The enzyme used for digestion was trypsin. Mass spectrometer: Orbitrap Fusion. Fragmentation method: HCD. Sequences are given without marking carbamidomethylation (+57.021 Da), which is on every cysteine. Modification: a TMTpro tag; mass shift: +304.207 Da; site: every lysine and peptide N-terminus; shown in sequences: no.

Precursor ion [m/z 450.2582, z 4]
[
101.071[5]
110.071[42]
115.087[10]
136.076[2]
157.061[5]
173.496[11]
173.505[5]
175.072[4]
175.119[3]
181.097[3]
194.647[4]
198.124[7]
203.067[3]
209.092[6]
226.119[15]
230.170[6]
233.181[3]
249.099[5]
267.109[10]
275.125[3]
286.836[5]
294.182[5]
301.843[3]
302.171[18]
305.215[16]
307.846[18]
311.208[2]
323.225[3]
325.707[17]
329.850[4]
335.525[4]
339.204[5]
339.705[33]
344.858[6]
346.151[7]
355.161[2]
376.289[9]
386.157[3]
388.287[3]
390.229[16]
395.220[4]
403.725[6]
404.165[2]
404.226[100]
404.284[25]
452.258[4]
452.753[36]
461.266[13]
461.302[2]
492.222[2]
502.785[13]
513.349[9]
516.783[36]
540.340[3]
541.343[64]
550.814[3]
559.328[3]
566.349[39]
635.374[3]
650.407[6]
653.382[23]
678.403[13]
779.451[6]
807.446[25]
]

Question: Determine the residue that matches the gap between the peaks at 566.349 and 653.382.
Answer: The observed gap, 87.033, agrees with the residue mass of serine (S), 87.032.

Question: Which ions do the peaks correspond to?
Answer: 566.349 [y2 +DK] | 653.382 [y3 +S] | 404.284 [b1 +V] | 541.343 [b2 +H] | 678.403 [b3 +H] | 339.705 [b3²⁺] | 807.446 [b4 +E] | 404.226 [b4²⁺] | 452.753 [b5²⁺ +P] | 302.171 [b5³⁺] | 516.783 [b6²⁺ +Q] | 344.858 [b6³⁺] | 635.374 [y3-H2O] | 395.220 [b4-H2O²⁺] | 376.289 [a1] | 513.349 [a2] | 650.407 [a3] | 779.451 [a4] | 175.072 [SD-CO internal] | 198.124 [PQ-CO internal] | 203.067 [SD internal] | 226.119 [PQ internal] | 249.099 [HE-H2O internal] | 267.109 [HE internal] | 275.125 [HH internal] | 339.204 [PQL internal] | 355.161 [EPQ internal] | 492.222 [HEPQ internal] | 101.071 [imm(Q)] | 110.071 [imm(H)] | 305.215 [whole tag]

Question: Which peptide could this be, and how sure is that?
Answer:
1. VHHEPQLSDK (confidence 99%)

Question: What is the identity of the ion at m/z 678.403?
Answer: The annotation at m/z 678.403 is b3, which stands for the first 3 residues (VHH), charge 1+.

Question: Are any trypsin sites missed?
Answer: It has none.